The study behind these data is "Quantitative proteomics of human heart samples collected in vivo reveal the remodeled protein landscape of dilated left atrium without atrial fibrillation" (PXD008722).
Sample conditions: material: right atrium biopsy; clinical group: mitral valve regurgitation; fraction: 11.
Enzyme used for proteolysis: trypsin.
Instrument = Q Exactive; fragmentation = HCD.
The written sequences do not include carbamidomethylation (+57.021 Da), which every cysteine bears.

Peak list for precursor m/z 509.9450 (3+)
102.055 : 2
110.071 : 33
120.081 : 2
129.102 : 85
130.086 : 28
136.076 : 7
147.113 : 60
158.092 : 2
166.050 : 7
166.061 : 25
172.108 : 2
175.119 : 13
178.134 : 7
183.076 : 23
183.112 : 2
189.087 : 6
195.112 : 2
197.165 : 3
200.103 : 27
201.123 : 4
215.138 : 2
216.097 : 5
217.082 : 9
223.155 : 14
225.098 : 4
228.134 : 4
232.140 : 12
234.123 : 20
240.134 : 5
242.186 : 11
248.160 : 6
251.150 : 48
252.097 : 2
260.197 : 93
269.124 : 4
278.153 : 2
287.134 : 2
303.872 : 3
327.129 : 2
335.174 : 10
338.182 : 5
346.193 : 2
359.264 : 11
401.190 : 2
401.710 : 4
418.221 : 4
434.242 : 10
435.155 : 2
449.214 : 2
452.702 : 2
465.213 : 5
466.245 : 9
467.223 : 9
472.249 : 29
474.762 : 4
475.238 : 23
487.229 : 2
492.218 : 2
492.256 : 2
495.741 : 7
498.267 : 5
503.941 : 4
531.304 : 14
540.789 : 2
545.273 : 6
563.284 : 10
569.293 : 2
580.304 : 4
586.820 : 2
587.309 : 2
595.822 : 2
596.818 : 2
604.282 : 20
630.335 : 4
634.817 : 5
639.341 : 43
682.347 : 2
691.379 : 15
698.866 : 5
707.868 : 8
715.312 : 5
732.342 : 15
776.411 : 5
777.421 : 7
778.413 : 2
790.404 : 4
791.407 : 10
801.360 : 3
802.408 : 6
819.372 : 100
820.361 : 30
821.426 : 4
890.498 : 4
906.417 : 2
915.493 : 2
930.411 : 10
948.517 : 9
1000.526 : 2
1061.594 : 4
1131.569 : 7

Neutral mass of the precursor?
1526.813 Da, obtained as 3 × (m/z − 1.00728).

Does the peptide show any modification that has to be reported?
No, nothing to report.

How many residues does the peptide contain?
A total of 13 residues.

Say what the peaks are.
{"y1": 147.113, "y2": 278.153, "y3": 335.174, "y4": 434.242, "y5": 563.284, "y6": 691.379, "y6^2+": 346.193, "y8": 948.517, "y8^2+": 474.762, "y9": 1061.594, "y9^2+": 531.304, "y10^2+": 595.822, "y11^2+": 639.341, "y12^2+": 707.868, "y12^3+": 472.249, "b2": 251.150, "b3": 338.182, "b4": 467.223, "b5": 580.304, "y1-H2O": 129.102, "y1-NH3": 130.086, "y5-H2O": 545.273, "y7-H2O": 802.408, "y7-H2O^2+": 401.710, "y8-NH3^2+": 466.245, "y10-H2O^2+": 586.820, "y10-NH3^2+": 587.309, "y11-H2O^2+": 630.335, "y12-H2O^2+": 698.866, "b4-H2O": 449.214, "a2": 223.155, "p-H2O^3+": 503.941, "Imm-E": 102.055, "Imm-H": 110.071}

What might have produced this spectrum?
LHSEIKEKEVGMK (0.99)